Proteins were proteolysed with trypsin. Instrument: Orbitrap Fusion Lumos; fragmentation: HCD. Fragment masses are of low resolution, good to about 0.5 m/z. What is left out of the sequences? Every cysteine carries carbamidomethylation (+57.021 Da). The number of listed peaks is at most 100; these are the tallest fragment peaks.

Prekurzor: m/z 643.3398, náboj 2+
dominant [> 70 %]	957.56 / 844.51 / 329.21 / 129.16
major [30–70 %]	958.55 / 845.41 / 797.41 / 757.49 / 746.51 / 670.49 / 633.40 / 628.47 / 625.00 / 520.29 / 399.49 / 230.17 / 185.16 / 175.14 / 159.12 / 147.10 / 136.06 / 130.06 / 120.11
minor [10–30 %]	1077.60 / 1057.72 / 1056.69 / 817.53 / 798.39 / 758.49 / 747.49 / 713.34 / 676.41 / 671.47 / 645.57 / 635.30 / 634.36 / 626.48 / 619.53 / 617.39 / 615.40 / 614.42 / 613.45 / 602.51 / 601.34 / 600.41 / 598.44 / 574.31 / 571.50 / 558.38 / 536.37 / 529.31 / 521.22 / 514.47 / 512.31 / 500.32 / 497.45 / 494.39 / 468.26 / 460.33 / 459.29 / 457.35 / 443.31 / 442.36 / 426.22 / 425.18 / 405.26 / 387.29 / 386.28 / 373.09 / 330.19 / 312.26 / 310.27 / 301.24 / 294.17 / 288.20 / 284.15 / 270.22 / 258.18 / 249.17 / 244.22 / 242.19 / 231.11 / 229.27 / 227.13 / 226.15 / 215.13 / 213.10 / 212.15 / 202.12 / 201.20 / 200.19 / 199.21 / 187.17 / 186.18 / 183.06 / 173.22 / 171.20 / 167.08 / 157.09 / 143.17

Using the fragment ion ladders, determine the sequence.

The neutral mass calculated from the precursor m/z 643.3398 and charge 2+ is 1284.665 Da.

Stepping through the y ions from the C-terminus, beginning from water plus a proton (19.018):
y1 175.14: +156.12 = R
y2 288.20: +113.06 = L/I
y3 387.29: +99.09 = V
y5 613.45: +226.16 = a gap that may be E + P, or L/I + L/I (this step gives no order)
y6 670.49: +57.04 = G
y7 757.49: +87.00 = S
y8 844.51: +87.02 = S
y9 957.56: +113.05 = L/I
y10 1056.69: +99.13 = V
Delta (MH+ - last y): 228.98 = a gap that may be D + N, or K/Q + T (this step gives no order)

Reading from the N-terminal end, the b series starts at a proton (1.007):
b2 230.17: +229.16 = a gap that may be D + N, or K/Q + T (this step gives no order)
b3 329.21: +99.04 = V
b4 442.36: +113.15 = L/I
b5 529.31: +86.95 = S

Together the steps give [229.16 Da]VLSSG[226.16 Da]VLR, with each open stretch written as its mass. L is written for L/I.

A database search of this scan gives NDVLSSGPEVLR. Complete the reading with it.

ND accounts for the 229.16 gap (calc. 229.070).
PE accounts for the 226.16 gap (calc. 226.095).
Whole peptide: calculated 1284.667 Da, measured 1284.665.

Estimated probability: 99%
Peak identities: 175.14 = y1 | 288.20 = y2 | 387.29 = y3 | 613.45 = y5 | 670.49 = y6 | 757.49 = y7 | 844.51 = y8 | 957.56 = y9 | 1056.69 = y10 | 230.17 = b2 | 329.21 = b3 | 442.36 = b4 | 529.31 = b5 | 270.22 = y2-H2O | 212.15 = b2-H2O | 213.10 = b2-NH3 | 312.26 = b3-NH3 | 425.18 = b4-NH3 | 512.31 = b5-NH3 | 301.24 = a3 | 671.47 = y6 iso1 | 758.49 = y7 iso1 | 845.41 = y8 iso1 | 958.55 = y9 iso1